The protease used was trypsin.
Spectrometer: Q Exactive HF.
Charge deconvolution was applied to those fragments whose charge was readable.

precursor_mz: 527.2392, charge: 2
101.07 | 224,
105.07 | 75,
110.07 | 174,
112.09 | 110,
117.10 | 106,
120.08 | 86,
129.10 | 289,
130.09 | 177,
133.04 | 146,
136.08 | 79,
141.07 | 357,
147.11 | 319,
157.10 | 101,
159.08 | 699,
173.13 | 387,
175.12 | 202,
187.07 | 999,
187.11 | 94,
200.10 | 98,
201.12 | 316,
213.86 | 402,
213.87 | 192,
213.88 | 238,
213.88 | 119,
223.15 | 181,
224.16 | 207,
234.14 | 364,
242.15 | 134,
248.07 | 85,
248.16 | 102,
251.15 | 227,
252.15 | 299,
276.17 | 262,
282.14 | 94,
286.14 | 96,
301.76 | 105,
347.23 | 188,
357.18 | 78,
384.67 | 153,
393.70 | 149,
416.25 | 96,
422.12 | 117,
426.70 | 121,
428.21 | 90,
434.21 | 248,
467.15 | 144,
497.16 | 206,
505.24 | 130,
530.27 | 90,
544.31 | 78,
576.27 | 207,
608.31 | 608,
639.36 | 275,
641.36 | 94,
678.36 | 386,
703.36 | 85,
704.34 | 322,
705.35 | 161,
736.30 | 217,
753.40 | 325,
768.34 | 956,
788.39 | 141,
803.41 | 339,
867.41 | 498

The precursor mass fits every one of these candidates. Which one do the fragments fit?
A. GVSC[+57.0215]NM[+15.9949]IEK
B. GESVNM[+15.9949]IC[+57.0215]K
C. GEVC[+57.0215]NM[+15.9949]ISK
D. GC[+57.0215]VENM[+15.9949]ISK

C

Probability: 0.99
Peak annotations:
147.11 y1
234.14 y2
347.23 y3
608.31 y5
768.34 y6
384.67 y6 2+
867.41 y7
434.21 y7 2+
187.07 b2
286.14 b3
129.10 y1-H2O
130.09 y1-NH3
544.31 y5-CH4SO
704.34 y6-CH4SO
803.41 y7-CH4SO
159.08 a2
422.12 int. C[+57.0215]NM[+15.9949]
133.04 imm C(cam)